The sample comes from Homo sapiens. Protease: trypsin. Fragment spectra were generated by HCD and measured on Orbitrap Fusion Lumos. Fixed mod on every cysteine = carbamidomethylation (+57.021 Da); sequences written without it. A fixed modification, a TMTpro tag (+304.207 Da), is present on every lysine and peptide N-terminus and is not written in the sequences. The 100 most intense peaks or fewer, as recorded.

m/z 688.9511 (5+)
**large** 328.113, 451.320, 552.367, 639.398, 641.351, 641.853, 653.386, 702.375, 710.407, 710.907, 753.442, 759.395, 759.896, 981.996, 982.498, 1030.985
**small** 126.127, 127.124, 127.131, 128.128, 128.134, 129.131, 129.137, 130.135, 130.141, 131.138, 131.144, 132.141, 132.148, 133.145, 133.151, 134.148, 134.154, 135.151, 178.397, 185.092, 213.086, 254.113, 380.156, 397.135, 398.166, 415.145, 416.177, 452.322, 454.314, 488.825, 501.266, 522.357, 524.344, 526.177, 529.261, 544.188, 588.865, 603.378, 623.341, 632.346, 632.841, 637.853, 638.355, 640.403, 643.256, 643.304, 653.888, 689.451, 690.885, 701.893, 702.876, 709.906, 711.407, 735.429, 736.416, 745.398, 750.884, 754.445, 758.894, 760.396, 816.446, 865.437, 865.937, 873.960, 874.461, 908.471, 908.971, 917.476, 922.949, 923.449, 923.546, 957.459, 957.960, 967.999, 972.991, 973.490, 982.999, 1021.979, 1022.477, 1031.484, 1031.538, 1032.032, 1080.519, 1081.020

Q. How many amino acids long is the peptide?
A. 24 amino acid residues.

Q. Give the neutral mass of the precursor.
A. The value is 3439.719 Da, the product of (m/z − 1.00728) and 5.

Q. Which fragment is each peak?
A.
mz,ion
126.13,reporter ion
127.12,reporter ion
127.13,reporter ion
128.13,reporter ion
128.13,reporter ion
129.13,reporter ion
129.14,reporter ion
130.14,reporter ion
130.14,reporter ion
131.14,reporter ion
131.14,reporter ion
132.14,reporter ion
132.15,reporter ion
133.15,reporter ion
133.15,reporter ion
134.15,reporter ion
134.15,reporter ion
135.15,reporter ion
185.09,internal PS
213.09,internal PD
328.11,internal PDD
415.15,internal PDDS
416.18,internal PSSSG
451.32,y1+
452.32,y1+ iso1
454.31,b3++
488.83,b4-H3PO4++
524.34,b5-H3PO4++
529.26,internal PSSSGI
544.19,internal PDDSE
552.37,y2+
588.87,b6-H3PO4++
632.35,y10-H2O++
637.85,b6++
638.36,b6++ iso1
639.40,y3+
640.40,y3+ iso1
641.35,y10++
641.85,y10++ iso1
643.26,internal PDDSEV
653.39,b7-H3PO4++
653.89,b7-H3PO4++ iso1
690.89,y11++
702.38,b7++
702.88,b7++ iso1
710.41,b8-H3PO4++
710.91,b8-H3PO4++ iso1
711.41,b8-H3PO4++ iso2
735.43,y4-H2O+
736.42,y4-NH3+
750.88,b8-NH3++
753.44,y4+
754.45,y4+ iso1
759.40,b8++
759.90,b8++ iso1
760.40,b8++ iso2
816.45,b10-H3PO4++
865.44,b10++
865.94,b10++ iso1
873.96,b11-H3PO4++
874.46,b11-H3PO4++ iso1
917.48,b12-H3PO4++
922.95,b11++
923.45,b11++ iso1
923.55,y6+
957.46,b12-H2O++
957.96,b12-H2O++ iso1
982.00,b13-H3PO4++
982.50,b13-H3PO4++ iso1
983.00,b13-H3PO4++ iso2
1021.98,b13-H2O++
1022.48,b13-H2O++ iso1
1030.99,b13++
1031.48,b13++ iso1
1031.54,b14-H3PO4++
1032.03,b14-H3PO4++ iso1
1080.52,b14++
1081.02,b14++ iso1

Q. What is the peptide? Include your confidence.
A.
#1 GKLS[Phospho]AEENPDDSEVPSSSGINSTK - very strong, 99%

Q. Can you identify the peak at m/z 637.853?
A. m/z: 637.853 | Ion: b6++ | Description: the first 6 residues (GKLSAE), charge 2+